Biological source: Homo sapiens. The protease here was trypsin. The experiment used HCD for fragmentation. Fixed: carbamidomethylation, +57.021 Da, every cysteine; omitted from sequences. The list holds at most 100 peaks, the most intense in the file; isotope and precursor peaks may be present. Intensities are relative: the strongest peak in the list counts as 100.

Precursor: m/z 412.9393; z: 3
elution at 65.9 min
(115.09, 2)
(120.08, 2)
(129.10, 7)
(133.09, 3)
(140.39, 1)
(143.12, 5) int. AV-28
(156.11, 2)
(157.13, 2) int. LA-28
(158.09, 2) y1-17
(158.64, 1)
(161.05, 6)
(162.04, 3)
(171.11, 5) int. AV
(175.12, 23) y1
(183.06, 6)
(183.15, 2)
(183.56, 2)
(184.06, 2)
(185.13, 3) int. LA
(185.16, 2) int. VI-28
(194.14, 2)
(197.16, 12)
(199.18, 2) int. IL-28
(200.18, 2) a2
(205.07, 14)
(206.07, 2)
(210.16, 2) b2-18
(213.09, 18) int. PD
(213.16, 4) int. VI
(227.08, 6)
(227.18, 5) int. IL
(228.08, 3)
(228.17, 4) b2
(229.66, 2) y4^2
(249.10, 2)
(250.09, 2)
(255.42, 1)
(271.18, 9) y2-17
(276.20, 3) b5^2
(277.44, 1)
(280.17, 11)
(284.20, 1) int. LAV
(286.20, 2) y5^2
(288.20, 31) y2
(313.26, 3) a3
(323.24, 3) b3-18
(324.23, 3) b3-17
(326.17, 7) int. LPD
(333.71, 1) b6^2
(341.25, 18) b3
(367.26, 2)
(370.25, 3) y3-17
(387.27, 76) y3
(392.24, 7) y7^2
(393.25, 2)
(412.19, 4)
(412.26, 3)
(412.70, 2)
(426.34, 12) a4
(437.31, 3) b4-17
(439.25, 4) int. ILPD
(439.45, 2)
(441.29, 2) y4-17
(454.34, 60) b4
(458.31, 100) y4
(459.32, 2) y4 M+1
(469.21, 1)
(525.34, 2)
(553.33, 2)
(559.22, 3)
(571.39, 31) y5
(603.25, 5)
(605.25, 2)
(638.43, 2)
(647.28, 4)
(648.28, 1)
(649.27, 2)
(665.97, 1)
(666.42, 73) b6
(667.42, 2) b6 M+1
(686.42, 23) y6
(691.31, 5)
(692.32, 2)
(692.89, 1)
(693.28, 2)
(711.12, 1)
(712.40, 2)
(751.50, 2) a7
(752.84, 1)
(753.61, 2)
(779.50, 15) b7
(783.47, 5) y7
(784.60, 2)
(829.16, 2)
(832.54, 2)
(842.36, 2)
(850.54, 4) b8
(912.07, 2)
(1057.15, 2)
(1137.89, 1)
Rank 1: KVILPDLAVLR [high]
Modified residues: none
Backbone bonds with an ion: 9 of 10
Measured neutral mass: 1235.796 Da